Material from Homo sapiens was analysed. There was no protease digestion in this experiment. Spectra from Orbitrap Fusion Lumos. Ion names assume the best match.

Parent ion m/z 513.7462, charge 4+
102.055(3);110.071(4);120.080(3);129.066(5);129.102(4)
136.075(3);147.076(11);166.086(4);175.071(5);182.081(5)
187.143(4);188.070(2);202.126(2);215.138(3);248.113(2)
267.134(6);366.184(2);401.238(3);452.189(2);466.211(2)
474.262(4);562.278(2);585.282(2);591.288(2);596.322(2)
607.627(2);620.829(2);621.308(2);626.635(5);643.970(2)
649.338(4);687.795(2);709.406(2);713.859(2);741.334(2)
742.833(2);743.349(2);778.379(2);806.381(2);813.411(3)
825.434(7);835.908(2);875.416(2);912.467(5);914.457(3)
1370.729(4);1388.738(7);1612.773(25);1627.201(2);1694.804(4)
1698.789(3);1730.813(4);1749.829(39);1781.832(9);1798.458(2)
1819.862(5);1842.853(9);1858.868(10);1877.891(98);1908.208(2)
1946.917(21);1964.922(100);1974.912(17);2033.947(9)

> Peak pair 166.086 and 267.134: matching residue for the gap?
Subtraction gives 101.048, which matches the residue mass of threonine (T) (101.048).

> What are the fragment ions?
1964.922  y18
1877.891  y17
1749.829  y15
1612.773  y14
1946.917  y18-H2O
147.076  a2
267.134  y2
129.066  int GA
626.635  y17(3+)
175.071  b2
166.086  y1
110.071  H immonium
187.143  int TL-CO
649.338  y11(2+)
102.055  E immonium
120.080  F immonium
215.138  int TL
778.379  y13(2+)
607.627  y16(3+)
875.416  y15(2+)
620.829  y10(2+)
713.859  y12(2+)

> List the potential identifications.
SSGAHGEEGSARMWKTLTF
Probability: 99%

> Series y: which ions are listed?
y1, y2, y10, y11, y12, y13, y14, y15, y16, y17 and y18.